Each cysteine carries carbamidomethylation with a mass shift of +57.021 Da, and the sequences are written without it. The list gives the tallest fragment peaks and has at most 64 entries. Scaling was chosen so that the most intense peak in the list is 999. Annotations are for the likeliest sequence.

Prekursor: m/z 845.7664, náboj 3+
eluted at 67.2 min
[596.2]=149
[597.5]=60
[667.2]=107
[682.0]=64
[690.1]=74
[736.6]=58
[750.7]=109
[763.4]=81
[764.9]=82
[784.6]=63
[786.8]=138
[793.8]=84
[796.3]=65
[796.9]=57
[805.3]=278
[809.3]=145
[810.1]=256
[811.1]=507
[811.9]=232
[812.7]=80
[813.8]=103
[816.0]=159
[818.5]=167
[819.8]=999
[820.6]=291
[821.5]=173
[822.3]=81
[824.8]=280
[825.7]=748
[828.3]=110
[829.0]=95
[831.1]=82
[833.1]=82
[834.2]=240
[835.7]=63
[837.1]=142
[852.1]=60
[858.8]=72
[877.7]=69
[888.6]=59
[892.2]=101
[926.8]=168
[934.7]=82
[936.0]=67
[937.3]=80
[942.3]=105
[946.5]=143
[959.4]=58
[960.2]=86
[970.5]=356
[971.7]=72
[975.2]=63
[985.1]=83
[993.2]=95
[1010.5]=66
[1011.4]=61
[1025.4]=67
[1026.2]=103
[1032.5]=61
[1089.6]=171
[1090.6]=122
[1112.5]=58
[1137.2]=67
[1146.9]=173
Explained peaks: y5 (596.2), y6 (667.2), y7 (796.3), y9 (1010.5), y17 2+ (975.2), y18 2+ (1025.4), y19 2+ (1089.6), b13 2+ (763.4), b14 2+ (819.8), b17 2+ (970.5), b14-H2O 2+ (811.1)
Call: DQ(deam)LQTFSEEHPVLLTEAPLNPR (possible); else DQLQTFSEEHPVLLTEAPLNPR picked at isotope +1 (unlikely); else DQLQ(deam)TFSEEHPVLLTEAPLNPR (unlikely)
Neutral mass: 2534.277 Da

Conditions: Digest: trypsin. The technique used to fragment the peptides was CID. Fragment tolerance: 0.5 m/z.